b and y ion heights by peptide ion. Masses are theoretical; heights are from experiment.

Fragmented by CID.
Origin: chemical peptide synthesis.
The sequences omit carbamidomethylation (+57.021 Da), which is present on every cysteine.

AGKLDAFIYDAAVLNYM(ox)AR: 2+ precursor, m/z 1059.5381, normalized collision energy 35
370.245 53 b4
393.191 35 y3
485.272 138 b5
490.266 13 b9^2+
547.779 9 b10^2+
556.255 277 y4
556.309 277 b6
570.279 27 y10^2+
583.298 10 b11^2+
668.351 13 b13^2+
670.298 399 y5
703.377 266 b7
708.353 14 y12^2+
724.893 28 b14^2+
781.887 59 y13^2+
781.914 59 b15^2+
783.382 612 y6
816.461 619 b8
817.406 157 y14^2+
863.446 20 b16^2+
874.919 29 y15^2+
882.450 474 y7
931.461 81 y16^2+
953.487 386 y8
972.482 93 b18^2+
979.525 377 b9
995.509 603 y17^2+
1024.524 613 y9
1094.552 369 b10
1139.551 403 y10
1165.589 243 b11
1236.626 356 b12
1302.615 999 y11
1335.694 459 b13
1415.699 519 y12
1448.778 364 b14
1562.767 400 y13
1562.821 400 b15
1633.804 210 y14
1725.885 65 b16
1748.831 135 y15
1861.915 83 y16
1872.920 25 b17
1943.957 44 b18
1990.010 11 y17

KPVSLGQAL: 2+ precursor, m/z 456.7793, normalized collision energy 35
132.102 95 y1
203.139 449 y2
226.155 81 b2
263.173 2 b5^2+
325.223 498 b3
331.198 22 y3
355.713 102 b7^2+
388.219 142 y4
391.232 710 b8^2+
412.255 204 b4
501.303 133 y5
525.340 319 b5
582.361 124 b6
588.335 381 y6
687.404 72 y7
710.420 966 b7
781.457 999 b8
784.456 16 y8

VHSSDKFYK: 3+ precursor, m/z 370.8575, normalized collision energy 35
119.071 1 b2^2+
147.113 49 y1
206.103 1 b4^2+
229.126 71 y3^2+
237.135 370 b2
263.616 8 b5^2+
293.173 242 y4^2+
310.176 90 y2
324.167 25 b3
327.664 29 b6^2+
350.687 29 y5^2+
394.203 39 y6^2+
401.198 27 b7^2+
411.199 32 b4
437.719 999 y7^2+
457.245 209 y3
482.730 144 b8^2+
506.248 517 y8^2+
526.226 160 b5
585.340 24 y4
654.321 30 b6
700.366 24 y5
787.398 10 y6
801.389 4 b7
874.430 9 y7

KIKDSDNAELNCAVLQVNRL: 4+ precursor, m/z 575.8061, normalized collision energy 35
229.794 1 b6^3+
242.186 52 b2
243.158 9 b4^2+
251.161 13 y4^2+
288.203 17 y2
315.190 31 y5^2+
334.501 1 b9^3+
344.187 2 b6^2+
370.281 12 b3
371.732 163 y6^2+
372.196 163 b10^3+
401.209 7 b7^2+
402.246 251 y3
410.210 10 b11^3+
421.266 38 y7^2+
463.554 80 b12^3+
485.308 6 b4
487.233 297 b13^3+
501.249 350 b9^2+
501.314 350 y4
520.256 423 b14^3+
536.800 12 y9^2+
557.791 334 b10^2+
557.951 334 b15^3+
593.822 5 y10^2+
600.637 139 b16^3+
614.812 23 b11^2+
629.373 318 y5
633.660 381 b17^3+
650.364 12 y11^2+
671.674 47 b18^3+
687.013 14 y18^3+
687.367 14 b6
694.827 109 b12^2+
714.885 8 y12^2+
723.708 622 b19^3+
724.707 442 y19^3+
730.346 547 b13^2+
742.457 320 y6
779.880 999 b14^2+
801.410 4 b7
807.425 19 y14^2+
836.422 120 b15^2+
841.525 77 y7
864.939 1 y15^2+
872.447 2 b8
900.451 209 b16^2+
908.455 1 y16^2+
912.562 4 y8
949.986 4 b17^2+
1001.490 3 b9
1072.593 1 y9
1085.058 1 b19^2+
1086.557 1 y19^2+
1114.574 1 b10
1228.617 1 b11

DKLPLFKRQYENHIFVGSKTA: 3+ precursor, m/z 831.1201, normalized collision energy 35
244.129 10 b2
284.179 2 b5^2+
319.198 7 y3
355.198 3 y7^2+
357.213 69 b3
406.230 7 y4
411.740 4 y8^2+
454.266 5 b4
463.251 30 y5
480.269 7 y9^2+
537.291 4 y10^2+
562.320 27 y6
567.350 10 b5
601.812 13 y11^2+
645.372 77 b10^2+
683.344 17 y12^2+
709.388 119 y7
709.893 119 b11^2+
747.373 12 y13^2+
766.915 14 b12^2+
822.472 45 y8
835.444 25 b13^2+
842.513 10 b7
889.471 30 y15^2+
891.986 235 b14^2+
959.531 33 y9
963.005 24 y16^2+
965.520 149 b15^2+
998.615 11 b8
1015.055 274 b16^2+
1019.547 34 y17^2+
1043.565 52 b17^2+
1068.073 999 y18^2+
1073.574 30 y10
1087.081 203 b18^2+
1124.615 184 y19^2+
1126.673 18 b9
1151.129 265 b19^2+
1188.663 3 y20^2+
1201.653 5 b20^2+
1202.616 10 y11
1289.736 7 b10
1365.680 4 y12
1418.779 8 b11
1493.738 2 y13
1532.822 4 b12
1649.839 2 y14
1669.881 1 b13
1777.934 1 y15
1782.965 1 b14

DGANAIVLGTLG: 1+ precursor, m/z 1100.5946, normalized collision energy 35
347.193 1 y4
429.173 10 b5
460.277 7 y5
542.257 41 b6
559.345 48 y6
641.325 155 b7
672.429 16 y7
743.466 11 y8
754.409 287 b8
811.431 173 b9
857.509 9 y9
912.479 332 b10
928.546 24 y10
985.568 22 y11
1025.563 999 b11

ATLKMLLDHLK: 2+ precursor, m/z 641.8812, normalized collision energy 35
260.197 154 y2
273.159 8 b5^2+
286.176 36 b3
313.187 16 y5^2+
369.729 32 y6^2+
386.243 44 b7^2+
397.256 532 y3
414.271 86 b4
435.249 504 y7^2+
443.757 25 b8^2+
499.297 233 y8^2+
512.283 779 y4
512.286 779 b9^2+
545.312 215 b5
555.839 448 y9^2+
568.828 507 b10^2+
606.363 242 y10^2+
625.367 610 y5
658.396 165 b6
738.451 390 y6
771.480 329 b7
869.491 999 y7
886.507 634 b8
997.586 189 y8
1023.566 273 b9
1110.670 56 y9
1136.650 286 b10
1211.718 4 y10